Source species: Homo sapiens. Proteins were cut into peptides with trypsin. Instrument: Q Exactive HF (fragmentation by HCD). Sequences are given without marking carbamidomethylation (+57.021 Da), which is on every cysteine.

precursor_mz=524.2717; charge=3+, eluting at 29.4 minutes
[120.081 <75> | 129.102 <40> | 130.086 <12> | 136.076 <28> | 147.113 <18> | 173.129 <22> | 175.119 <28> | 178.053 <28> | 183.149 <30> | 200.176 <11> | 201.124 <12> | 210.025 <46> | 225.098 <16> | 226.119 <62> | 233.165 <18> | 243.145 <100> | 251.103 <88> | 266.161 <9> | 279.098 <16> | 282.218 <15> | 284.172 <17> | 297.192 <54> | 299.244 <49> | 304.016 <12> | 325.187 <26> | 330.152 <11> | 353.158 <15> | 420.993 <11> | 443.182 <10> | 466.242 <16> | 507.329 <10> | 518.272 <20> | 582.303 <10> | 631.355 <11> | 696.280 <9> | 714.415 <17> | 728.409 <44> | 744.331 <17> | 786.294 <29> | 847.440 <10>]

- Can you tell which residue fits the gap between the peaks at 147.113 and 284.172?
  The peaks are 137.059 apart, matching histidine (H) with residue mass 137.059.

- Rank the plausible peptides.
  DYLSHQVPISFHK
Posterior probability: 99%

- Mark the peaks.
  120.081  imm. F
129.102  y1-H2O
130.086  y1-NH3
136.076  imm. Y
147.113  y1
251.103  a2
266.161  y2-H2O
279.098  b2
284.172  y2
325.187  internal-QVP
353.158  internal-SHQ
466.242  internal-LSHQ
518.272  y4
582.303  internal-PISFH
631.355  y5
728.409  y6
744.331  b6

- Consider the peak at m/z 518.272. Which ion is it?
  m/z 518.272 is identified as y4, representing the last 4 residues (SFHK), charge 1+.

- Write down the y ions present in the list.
  y1, y2, y4, y5 and y6.

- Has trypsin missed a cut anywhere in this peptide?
  No, none.

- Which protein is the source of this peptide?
  Beta-1,3-glucosyltransferase (B3GLCT, Q6Y288), residues 452 to 464.